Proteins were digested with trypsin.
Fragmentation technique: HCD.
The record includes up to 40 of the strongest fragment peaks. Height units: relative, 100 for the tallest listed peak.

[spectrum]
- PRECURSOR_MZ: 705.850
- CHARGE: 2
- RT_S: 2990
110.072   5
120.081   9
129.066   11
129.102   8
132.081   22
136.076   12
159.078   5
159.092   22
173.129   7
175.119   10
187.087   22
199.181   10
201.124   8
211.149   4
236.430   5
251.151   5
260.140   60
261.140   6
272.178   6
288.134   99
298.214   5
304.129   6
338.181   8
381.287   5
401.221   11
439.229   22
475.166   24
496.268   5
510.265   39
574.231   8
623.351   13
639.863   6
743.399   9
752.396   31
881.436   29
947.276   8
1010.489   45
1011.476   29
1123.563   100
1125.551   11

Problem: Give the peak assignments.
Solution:
- Y immonium, 136.076
- y1, 175.119
- y2, 338.181
- y3, 439.229
- y4, 510.265
- y5, 623.351
- y6, 752.396
- y7, 881.436
- y8, 1010.489
- y9, 1123.563

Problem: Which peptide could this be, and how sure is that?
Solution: MRLEQ(deam)EIATYR
How sure: high, 90%

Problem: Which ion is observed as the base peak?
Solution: At m/z 1123.563 the ion is y9, which denotes the last 9 residues (LEQEIATYR), charge 1+.

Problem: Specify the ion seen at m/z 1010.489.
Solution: The signal at m/z 1010.489 is annotated y8: the last 8 residues (EQEIATYR), charge 1+.